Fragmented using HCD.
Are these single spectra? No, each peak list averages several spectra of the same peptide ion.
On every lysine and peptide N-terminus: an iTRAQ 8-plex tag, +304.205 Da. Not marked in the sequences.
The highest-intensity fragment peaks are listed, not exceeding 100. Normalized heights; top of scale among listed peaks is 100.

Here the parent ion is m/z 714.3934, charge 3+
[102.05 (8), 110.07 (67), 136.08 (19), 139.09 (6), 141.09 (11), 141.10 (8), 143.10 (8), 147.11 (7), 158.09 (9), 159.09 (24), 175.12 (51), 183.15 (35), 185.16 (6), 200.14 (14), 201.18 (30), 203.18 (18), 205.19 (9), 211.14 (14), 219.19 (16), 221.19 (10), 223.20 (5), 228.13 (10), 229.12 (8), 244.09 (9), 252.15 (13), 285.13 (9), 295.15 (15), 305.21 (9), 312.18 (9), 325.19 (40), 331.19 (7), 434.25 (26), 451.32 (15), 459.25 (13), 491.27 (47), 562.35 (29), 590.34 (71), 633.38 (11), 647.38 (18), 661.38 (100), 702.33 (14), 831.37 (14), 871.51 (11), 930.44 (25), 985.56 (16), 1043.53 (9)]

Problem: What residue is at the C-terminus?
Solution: Arginine (R)

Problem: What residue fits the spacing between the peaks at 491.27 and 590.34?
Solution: Observed difference: 99.07. Matching residue: valine (V). Residue mass: 99.07.

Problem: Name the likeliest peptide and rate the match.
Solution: EGVAPINLIVENEFHR, probability 99%

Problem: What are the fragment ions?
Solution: 175.12 is y(1) +R; 312.18 is y(2) +H; 459.25 is y(3) +F; 702.33 is y(5) +NE; 831.37 is y(6) +E; 930.44 is y(7) +V; 1043.53 is y(8) +I; 434.25 is b(1) +E; 491.27 is b(2) +G; 590.34 is b(3) +V; 661.38 is b(4) +A; 871.51 is b(6) +PI; 985.56 is b(7) +N; 158.09 is y(1)-NH3; 295.15 is y(2)-NH3; 562.35 is a(3); 633.38 is a(4); 183.15 is internal PI-CO; 200.14 is internal IN-CO; 211.14 is internal PI; 228.13 is internal IN; 229.12 is internal VE; 244.09 is internal EN; 285.13 is internal FH; 325.19 is internal PIN; 102.05 is imm. E; 110.07 is imm. H; 305.21 is cleaved tag

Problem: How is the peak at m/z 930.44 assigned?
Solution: Ion: y(7). m/z: 930.44. Corresponds to the last 7 residues (VENEFHR), charge 1+.

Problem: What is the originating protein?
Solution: Branched-chain-amino-acid aminotransferase 3, chloroplastic (BCAT3, Q9M401), residues 234 to 249.

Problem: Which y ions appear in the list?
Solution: y1, y2, y3, y5, y6, y7 and y8.

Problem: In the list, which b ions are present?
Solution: b1, b2, b3, b4, b6 and b7.